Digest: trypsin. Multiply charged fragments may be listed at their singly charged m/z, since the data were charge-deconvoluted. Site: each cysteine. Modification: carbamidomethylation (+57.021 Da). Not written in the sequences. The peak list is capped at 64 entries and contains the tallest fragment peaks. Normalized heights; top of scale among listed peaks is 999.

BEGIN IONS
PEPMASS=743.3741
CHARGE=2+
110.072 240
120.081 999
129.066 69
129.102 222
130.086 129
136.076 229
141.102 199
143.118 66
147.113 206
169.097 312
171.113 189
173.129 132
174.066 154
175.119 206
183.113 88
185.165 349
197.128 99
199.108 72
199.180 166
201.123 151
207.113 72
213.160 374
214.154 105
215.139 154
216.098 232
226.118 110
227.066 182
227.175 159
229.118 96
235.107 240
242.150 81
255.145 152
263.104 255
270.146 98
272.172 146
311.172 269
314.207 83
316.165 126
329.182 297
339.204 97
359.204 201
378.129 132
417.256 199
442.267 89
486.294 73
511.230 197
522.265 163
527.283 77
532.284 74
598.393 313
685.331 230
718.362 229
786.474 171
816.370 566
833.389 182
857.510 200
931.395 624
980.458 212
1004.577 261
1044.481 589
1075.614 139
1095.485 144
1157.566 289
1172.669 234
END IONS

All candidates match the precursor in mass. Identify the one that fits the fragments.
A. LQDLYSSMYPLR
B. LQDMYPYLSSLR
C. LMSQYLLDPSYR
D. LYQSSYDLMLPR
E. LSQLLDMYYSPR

Option E: LSQLLDMYYSPR. Looking at matched b and y ions, we get 2 for A, 2 for B, 2 for C, 2 for D and 12 for E.

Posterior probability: 0.99
Fragment matches:
mz,ion
136.08,Imm-Y
173.13,a2
175.12,y1
183.11,b2-18
201.12,b2
255.15,y2-17
272.17,y2
311.17,b3-18
329.18,b3
359.20,y3
442.27,b4
522.27,y4
685.33,y5
816.37,y6
931.40,y7
1044.48,y8
1157.57,y9